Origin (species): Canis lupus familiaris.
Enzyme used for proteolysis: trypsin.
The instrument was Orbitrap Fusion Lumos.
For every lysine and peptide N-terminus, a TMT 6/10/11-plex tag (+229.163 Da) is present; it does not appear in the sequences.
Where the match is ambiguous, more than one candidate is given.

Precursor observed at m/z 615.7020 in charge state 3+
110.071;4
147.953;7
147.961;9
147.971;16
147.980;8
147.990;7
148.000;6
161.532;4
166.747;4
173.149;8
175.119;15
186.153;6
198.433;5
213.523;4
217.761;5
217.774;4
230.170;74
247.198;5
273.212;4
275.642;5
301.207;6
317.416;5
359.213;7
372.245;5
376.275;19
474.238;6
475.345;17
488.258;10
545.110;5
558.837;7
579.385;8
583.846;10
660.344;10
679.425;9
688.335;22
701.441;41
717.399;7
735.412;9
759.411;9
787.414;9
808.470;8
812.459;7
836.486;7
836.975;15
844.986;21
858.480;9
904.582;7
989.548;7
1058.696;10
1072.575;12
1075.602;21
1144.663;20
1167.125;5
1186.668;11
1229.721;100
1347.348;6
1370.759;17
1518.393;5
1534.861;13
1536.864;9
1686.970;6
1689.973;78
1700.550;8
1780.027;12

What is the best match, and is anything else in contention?
EEAEVKPEVK 0.99

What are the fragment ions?
230.170 tag ion | 359.213 b1 | 376.275 y1 | 475.345 y2 | 488.258 b2 | 579.385 y6^2 | 660.344 a4 | 679.425 y8^2 | 688.335 b4 | 701.441 y4 | 735.412 b9^2 | 759.411 a5 | 787.414 b5 | 1058.696 y5 | 1144.663 b6 | 1370.759 b8